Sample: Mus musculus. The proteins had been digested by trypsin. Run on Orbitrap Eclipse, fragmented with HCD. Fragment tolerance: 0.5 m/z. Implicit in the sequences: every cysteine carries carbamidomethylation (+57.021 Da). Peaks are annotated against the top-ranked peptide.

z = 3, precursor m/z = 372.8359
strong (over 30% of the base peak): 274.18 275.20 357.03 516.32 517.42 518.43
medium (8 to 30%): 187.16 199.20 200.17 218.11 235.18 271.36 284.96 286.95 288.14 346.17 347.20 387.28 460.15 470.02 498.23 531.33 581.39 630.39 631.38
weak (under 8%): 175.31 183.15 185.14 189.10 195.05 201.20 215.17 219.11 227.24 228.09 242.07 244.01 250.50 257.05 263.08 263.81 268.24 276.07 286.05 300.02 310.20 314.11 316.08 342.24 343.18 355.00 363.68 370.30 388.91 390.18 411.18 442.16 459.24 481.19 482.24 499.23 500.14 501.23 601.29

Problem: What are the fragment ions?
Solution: b_3+ = 310.20, y_3+ = 387.28, b_4+ = 470.02, y_4+ = 516.32, b_5+ = 601.29

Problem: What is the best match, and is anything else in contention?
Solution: DGHCMEVIR
Chance of being right: 99%
Could also be: none

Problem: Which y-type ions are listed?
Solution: y3 and y4.

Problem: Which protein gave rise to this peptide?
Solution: Zinc-regulated GTPase metalloprotein activator 1 (Zng1, Q8VEH6), residues 304 to 312.